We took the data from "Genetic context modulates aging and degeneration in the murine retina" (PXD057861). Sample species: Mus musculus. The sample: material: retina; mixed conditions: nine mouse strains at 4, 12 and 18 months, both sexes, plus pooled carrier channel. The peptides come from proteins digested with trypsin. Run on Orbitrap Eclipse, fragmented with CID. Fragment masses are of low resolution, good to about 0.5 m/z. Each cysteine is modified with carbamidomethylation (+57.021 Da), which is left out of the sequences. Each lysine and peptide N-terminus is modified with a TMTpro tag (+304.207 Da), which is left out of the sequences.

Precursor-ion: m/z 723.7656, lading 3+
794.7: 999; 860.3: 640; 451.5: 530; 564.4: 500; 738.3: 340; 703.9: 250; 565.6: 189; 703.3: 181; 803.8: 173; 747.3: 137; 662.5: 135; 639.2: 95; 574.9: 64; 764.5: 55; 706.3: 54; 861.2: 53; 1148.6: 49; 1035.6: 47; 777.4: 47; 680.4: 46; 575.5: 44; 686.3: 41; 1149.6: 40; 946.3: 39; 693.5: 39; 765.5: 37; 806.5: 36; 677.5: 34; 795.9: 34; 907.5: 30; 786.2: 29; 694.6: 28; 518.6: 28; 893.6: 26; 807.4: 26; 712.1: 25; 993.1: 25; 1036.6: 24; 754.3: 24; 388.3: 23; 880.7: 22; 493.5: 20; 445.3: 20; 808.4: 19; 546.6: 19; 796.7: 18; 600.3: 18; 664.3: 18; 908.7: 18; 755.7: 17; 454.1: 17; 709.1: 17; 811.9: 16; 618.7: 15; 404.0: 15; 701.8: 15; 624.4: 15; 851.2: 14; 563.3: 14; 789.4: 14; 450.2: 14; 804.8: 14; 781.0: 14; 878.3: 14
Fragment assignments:
ion	m/z
y1	451.5
y2	564.4
y2 M+1	565.6
b8²⁺	574.9
b9²⁺	639.2
y3	677.5
b4	693.5
b10²⁺	703.3
b11²⁺	747.3
y4	764.5
b12-H2O²⁺	794.7
b12²⁺	803.8
b5	806.5
b13²⁺	860.3
y5	893.6
b6	907.5
b7	1035.6
b7 M+1	1036.6
b8	1148.6
b8 M+1	1149.6
Rank 1: AMSVLTQLQESLLK
How sure: 0.99
Alternatives: nothing close
PTMs: only the fixed ones
Elemental formula: C84[13C]14H171N19[15N]4O28S
Monoisotopic mass: 2168.2736 Da
Intensity explained: 69%
Backbone bonds with an ion: 10 of 13
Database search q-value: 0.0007
From protein: S-arrestin (Sag, P20443)
Organism: Mus musculus
Specificity: one end was not made by the enzyme
Order taken from the database: A1-V4